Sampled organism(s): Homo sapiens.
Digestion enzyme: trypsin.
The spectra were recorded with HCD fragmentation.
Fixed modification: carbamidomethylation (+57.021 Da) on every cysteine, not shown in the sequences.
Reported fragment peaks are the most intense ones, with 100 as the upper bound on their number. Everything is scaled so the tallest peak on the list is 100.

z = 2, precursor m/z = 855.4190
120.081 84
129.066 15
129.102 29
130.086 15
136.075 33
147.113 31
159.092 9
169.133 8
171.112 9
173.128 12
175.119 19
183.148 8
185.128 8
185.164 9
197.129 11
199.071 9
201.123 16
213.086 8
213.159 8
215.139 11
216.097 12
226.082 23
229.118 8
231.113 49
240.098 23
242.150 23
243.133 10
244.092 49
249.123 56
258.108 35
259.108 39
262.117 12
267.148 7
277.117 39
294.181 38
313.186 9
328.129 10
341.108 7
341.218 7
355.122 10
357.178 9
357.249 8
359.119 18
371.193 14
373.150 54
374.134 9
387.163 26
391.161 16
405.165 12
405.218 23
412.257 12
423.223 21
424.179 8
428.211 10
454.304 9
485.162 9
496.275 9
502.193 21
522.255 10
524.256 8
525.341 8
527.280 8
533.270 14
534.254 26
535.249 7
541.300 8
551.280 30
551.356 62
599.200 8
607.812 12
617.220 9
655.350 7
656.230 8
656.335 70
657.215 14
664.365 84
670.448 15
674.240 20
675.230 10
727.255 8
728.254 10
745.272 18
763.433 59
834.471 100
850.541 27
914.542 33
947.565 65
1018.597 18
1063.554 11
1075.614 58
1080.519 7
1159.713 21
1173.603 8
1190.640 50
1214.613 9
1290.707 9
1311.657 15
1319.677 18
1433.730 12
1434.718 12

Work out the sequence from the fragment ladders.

Precursor m/z 855.4190 at 2+ works out to 1708.823 Da neutral mass.

The y-ion series, read from the C-terminus, with a start of 19.018 (water plus a proton):
y1 147.113: +128.095 = K
y2 294.181: +147.068 = F
y3 423.223: +129.042 = tentatively E
y4 551.280: +128.057 = Q
y5 664.365: +113.085 = L/I
y6 763.433: +99.068 = V
y7 834.471: +71.038 = A
y9 1018.597: +184.126 = a mass that would fit A + L/I
y10 1075.614: +57.017 = G
y11 1190.640: +115.026 = D
y12 1319.677: +129.037 = E
y13 1433.730: +114.053 = N
Spacing between the final y ion and MH+: 276.10 = a mass that would fit E + F

Reading from the N-terminal end, the b series starts at a proton (1.007):
b2 277.117: +276.110 = a mass that would fit E + F
b3 391.161: +114.044 = N

Together the steps give [276.110 Da]NEDG[184.126 Da]AVLQ[129.042 Da]FK, with each open stretch written as its mass. Any L could be I.

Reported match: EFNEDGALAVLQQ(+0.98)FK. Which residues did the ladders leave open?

276.110 = EF (calculated 276.111)
184.126 = AL (calculated 184.121)
129.042 = Q(+0.98) (calculated 129.043)
Calculated mass 1708.831 Da; observed 1708.823 Da.

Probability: 0.99
What each peak is: 120.081 [Imm-F], 129.066 [int GA], 129.102 [y1-H2O], 130.086 [y1-NH3], 147.113 [y1], 171.112 [int AV], 185.128 [int AL], 185.164 [int VL-CO], 213.159 [int VL], 216.097 [int NE-CO], 226.082 [int NE-H2O], 242.150 [int LQ], 244.092 [int NE], 249.123 [a2], 258.108 [int QQ(+0.98)], 259.108 [b2-H2O], 262.117 [int FN], 277.117 [b2], 294.181 [y2], 313.186 [int GALA], 341.108 [int NED-H2O], 341.218 [int VLQ], 357.178 [int DGAL], 359.119 [int NED], 371.193 [int LQQ(+0.98)], 373.150 [b3-H2O], 374.134 [b3-NH3], 391.161 [b3], 412.257 [int AVLQ], 423.223 [y3], 502.193 [b4-H2O], 533.270 [y4-H2O], 534.254 [y4-NH3], 551.280 [y4], 617.220 [b5-H2O], 664.365 [y5], 674.240 [b6-H2O], 675.230 [b6-NH3], 745.272 [b7-H2O], 763.433 [y6], 834.471 [y7], 1018.597 [y9], 1075.614 [y10], 1173.603 [y11-NH3], 1190.640 [y11], 1319.677 [y12], 1433.730 [y13]